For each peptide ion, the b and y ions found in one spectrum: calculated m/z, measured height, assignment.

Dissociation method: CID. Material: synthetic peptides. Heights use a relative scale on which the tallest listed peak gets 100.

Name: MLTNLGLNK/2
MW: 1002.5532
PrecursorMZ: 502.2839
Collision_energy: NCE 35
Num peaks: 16
245.13 21 b2
261.16 5 y2
346.18 5 b3
374.24 3 y3
380.22 3 y7^2
431.26 21 y4
436.76 4 y8^2
460.22 3 b4
544.35 7 y5
573.31 8 b5
630.33 3 b6
658.39 13 y6
743.41 4 b7
759.44 100 y7
857.45 2 b8
872.52 12 y8

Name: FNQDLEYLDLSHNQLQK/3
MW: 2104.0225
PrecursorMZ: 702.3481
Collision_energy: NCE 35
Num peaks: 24
262.12 12 b2
384.21 1 y6^2
390.18 4 b3
427.73 2 y7^2
484.27 6 y8^2
505.20 4 b4
541.78 6 y9^2
598.33 9 y10^2
618.29 3 b5
630.36 4 y5
679.86 27 y11^2
744.38 40 y12^2
747.33 2 b6
767.42 2 y6
800.92 39 y13^2
854.45 3 y7
858.43 72 y14^2
859.39 24 b14^2
915.94 5 b15^2
922.46 100 y15^2
967.53 2 y8
979.97 25 b16^2
1082.56 2 y9
1138.51 1 b9

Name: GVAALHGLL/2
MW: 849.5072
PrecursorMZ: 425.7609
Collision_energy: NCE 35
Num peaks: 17
132.10 20 y1
157.10 23 b2
228.13 16 b3
245.19 10 y2
299.17 10 b4
302.21 2 y3
347.72 33 y7^2
360.21 35 b8^2
397.25 2 y8^2
412.26 6 b5
439.27 6 y4
549.31 5 b6
552.35 22 y5
606.34 2 b7
623.39 31 y6
694.42 89 y7
719.42 100 b8

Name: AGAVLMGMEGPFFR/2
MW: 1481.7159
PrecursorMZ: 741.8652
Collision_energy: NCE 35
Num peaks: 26
299.17 10 b4
322.19 7 y2
412.26 20 b5
442.21 1 y7^2
469.26 2 y3
470.72 2 y8^2
536.24 2 y9^2
543.30 43 b6
566.31 60 y4
592.78 8 y10^2
600.32 12 b7
623.33 98 y5
642.32 11 y11^2
677.84 4 y12^2
706.35 10 y13^2
731.36 23 b8
752.37 42 y6
860.40 65 b9
883.41 25 y7
917.42 46 b10
940.43 100 y8
1014.47 2 b11
1071.47 58 y9
1161.54 7 b12
1184.56 25 y10
1308.61 11 b13

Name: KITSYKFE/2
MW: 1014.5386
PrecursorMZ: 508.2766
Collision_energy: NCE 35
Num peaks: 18
148.06 2 y1
215.64 1 b4^2
242.19 10 b2
295.13 23 y2
343.23 4 b3
361.22 2 b6^2
387.69 2 y6^2
423.22 9 y3
430.27 4 b4
434.75 32 b7^2
444.23 7 y7^2
586.29 8 y4
593.33 10 b5
673.32 15 y5
721.42 28 b6
774.37 100 y6
868.49 5 b7
887.45 53 y7

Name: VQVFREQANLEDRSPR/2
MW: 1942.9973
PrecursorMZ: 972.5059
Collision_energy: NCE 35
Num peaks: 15
327.20 8 b3
359.20 11 y3
515.30 42 y4
630.37 25 b5
759.41 14 b6
836.92 6 b14^2
858.94 3 y14^2
872.46 3 y7
885.45 83 b15^2
958.51 3 b8
1072.55 8 b9
1185.60 8 y10
1314.64 47 y11
1429.71 100 b12
1585.81 8 b13

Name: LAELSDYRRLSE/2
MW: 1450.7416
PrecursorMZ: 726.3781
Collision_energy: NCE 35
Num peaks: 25
235.09 4 y2
314.17 23 b3
348.18 21 y3
412.22 96 y6^2
427.26 9 b4
469.74 7 y7^2
474.74 1 b8^2
504.28 19 y4
513.25 6 y8^2
514.29 3 b5
552.79 31 b9^2
569.80 100 y9^2
609.34 8 b10^2
629.31 10 b6
634.32 16 y10^2
652.85 29 b11^2
660.38 5 y5
669.84 13 y11^2
792.38 3 b7
823.44 53 y6
938.47 3 y7
948.48 8 b8
1025.50 3 y8
1104.58 2 b9
1138.59 1 y9

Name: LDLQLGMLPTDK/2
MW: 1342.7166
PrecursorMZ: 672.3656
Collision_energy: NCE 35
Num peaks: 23
229.12 2 b2
262.14 1 y2
342.20 6 b3
363.19 1 y3
460.24 91 y4
470.26 18 b4
501.77 2 y9^2
558.31 23 y10^2
573.32 32 y5
583.34 37 b5
615.82 3 y11^2
640.37 9 b6
704.36 15 y6
761.39 100 y7
771.41 23 b7
874.47 43 y8
884.49 59 b8
981.54 2 b9
1002.53 15 y9
1082.59 1 b10
1115.61 5 y10
1197.62 3 b11
1230.64 1 y11